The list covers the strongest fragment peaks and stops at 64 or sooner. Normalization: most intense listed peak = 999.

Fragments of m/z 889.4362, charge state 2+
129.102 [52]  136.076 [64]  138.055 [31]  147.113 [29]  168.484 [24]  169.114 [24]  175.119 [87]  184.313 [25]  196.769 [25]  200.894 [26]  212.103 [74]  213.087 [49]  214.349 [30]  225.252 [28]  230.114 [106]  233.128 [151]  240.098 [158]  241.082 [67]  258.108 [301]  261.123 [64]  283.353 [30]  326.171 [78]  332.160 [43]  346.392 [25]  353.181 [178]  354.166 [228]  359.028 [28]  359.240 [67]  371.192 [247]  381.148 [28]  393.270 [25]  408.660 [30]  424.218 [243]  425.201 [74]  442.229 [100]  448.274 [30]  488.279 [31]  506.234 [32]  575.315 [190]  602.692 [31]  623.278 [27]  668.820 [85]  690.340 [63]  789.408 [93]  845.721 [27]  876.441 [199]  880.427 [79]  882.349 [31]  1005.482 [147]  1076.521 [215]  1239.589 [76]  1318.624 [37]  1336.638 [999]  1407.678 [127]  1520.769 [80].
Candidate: QELAPYAESVDSEALR
Posterior probability: 99%
Close rivals: none close
Modified residues: none
Molecular formula: C76H120N20O29
Mass error: +2.7 ppm
Matched intensity: 85%
Bonds covered: 13 of 15
Measured neutral mass: 1776.858 Da
Annotated peaks:
* 136.08 = immonium Y
* 175.12 = y1
* 230.11 = a2
* 233.13 = int. PY-CO
* 240.10 = b2-H2O
* 241.08 = b2-NH3
* 258.11 = b2
* 261.12 = int. PY
* 332.16 = int. APY
* 353.18 = b3-H2O
* 354.17 = b3-NH3
* 359.24 = y3
* 371.19 = b3
* 424.22 = b4-H2O
* 425.20 = b4-NH3
* 442.23 = b4
* 488.28 = y4
* 575.32 = y5
* 668.82 = y12 2+
* 690.34 = y6
* 789.41 = y7
* 876.44 = y8
* 880.43 = parent-H2O 2+
* 1005.48 = y9
* 1076.52 = y10
* 1239.59 = y11
* 1318.62 = y12-H2O
* 1336.64 = y12
* 1407.68 = y13
* 1520.77 = y14

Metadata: Species of origin: Dicentrarchus labrax. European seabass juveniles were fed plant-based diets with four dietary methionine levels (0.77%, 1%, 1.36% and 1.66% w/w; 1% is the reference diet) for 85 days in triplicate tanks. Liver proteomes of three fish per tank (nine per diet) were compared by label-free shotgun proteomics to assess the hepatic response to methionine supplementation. Sample conditions: material: liver; time: 85 days of feeding. Digestion was done with trypsin. The measurements were made on Q Exactive.